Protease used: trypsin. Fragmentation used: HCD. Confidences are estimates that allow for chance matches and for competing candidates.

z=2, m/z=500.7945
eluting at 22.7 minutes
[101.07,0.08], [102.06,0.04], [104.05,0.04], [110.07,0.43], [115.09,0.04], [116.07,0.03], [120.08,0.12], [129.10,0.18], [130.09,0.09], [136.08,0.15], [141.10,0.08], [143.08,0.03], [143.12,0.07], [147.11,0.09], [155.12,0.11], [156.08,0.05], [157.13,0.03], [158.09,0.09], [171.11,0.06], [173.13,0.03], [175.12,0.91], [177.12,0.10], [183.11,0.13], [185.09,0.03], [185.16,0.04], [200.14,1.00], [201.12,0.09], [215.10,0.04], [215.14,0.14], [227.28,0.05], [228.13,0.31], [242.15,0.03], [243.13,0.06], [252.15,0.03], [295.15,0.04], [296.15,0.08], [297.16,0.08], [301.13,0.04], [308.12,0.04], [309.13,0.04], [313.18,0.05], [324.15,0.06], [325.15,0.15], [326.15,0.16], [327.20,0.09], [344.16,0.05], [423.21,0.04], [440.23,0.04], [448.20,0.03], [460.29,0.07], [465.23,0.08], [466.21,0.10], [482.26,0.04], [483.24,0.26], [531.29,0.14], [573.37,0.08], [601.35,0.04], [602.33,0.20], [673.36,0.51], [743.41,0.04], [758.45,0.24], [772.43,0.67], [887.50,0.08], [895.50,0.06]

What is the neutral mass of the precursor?
(m/z − 1.00728) × 2 = 999.574 Da.

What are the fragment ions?
175.12  y1
758.45  y7
215.14  a2
158.09  y1-NH3
101.07  Imm-Q
887.50  y8
573.37  y5
460.29  y4
243.13  b2
102.06  Imm-E

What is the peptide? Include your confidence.
LEGQLATLR, confident, 99%
Apparently also in the isolation window: NIVAAGLADR [z=2] - b2 228.13, b3 327.20, y5 531.29, y6 602.33, y7 673.36, y8 772.43